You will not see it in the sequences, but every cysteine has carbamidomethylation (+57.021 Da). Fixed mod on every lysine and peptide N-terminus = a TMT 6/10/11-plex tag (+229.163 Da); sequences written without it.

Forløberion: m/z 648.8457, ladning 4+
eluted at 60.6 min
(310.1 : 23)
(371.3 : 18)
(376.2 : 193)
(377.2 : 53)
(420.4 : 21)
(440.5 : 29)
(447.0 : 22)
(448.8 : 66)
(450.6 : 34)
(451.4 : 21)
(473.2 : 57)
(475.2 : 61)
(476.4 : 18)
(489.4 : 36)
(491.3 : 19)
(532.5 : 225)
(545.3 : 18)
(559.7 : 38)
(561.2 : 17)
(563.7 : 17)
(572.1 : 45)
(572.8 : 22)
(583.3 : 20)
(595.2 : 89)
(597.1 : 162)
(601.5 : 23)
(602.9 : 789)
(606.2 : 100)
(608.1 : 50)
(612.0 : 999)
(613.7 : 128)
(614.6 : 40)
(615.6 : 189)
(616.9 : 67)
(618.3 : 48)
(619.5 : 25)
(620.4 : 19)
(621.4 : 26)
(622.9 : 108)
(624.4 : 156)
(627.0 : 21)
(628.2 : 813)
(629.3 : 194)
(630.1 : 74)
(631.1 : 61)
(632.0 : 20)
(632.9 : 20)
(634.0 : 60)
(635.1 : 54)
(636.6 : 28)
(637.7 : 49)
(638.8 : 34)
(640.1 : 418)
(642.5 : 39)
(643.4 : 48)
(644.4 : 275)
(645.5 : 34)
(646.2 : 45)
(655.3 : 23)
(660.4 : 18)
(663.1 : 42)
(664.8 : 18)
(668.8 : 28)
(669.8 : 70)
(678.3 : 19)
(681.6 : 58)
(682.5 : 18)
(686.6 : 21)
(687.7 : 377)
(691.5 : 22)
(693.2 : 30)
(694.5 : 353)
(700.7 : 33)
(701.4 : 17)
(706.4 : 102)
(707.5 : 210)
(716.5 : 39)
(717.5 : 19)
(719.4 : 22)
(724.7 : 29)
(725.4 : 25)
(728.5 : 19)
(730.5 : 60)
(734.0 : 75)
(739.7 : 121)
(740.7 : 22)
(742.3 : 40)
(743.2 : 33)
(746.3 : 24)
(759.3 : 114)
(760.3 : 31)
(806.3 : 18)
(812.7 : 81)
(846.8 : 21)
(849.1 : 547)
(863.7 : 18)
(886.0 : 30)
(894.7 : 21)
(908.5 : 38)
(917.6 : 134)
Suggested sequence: AANREENEIMPPDHLNGVK
Match probability: 99%
Modified residues: only the fixed ones | Error: +0.2 ppm | Share of listed intensity explained: 39% | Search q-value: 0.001 | Source protein: 45 kDa calcium-binding protein (Sdf4, Q61112) | Residues: 47-65 | Protein's organism: Mus musculus | Precursor neutral mass: 2591.354 Da | Stretches of unproven order: A1-M10, P11-D13, L15-N16
Identified fragments: {"y1": 376.2, "y1 M+1": 377.2, "y2": 475.2, "y3": 532.5, "b14^3": 612.0, "b4-H2O": 624.4, "precursor-H2O^4": 644.4, "b16^3": 687.7, "b10^2": 694.5, "b18^3": 739.7, "y5": 759.3, "y5 M+1": 760.3, "b13^2": 849.1, "b14^2": 917.6}

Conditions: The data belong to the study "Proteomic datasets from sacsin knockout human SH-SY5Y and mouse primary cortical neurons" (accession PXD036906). This one is from Mus musculus. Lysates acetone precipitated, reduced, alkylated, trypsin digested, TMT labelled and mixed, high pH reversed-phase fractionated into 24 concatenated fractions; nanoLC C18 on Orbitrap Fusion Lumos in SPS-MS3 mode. Proteins were cut into peptides with trypsin. How were the ions fragmented? By CID. Fragment m/z values are accurate only to about 0.5.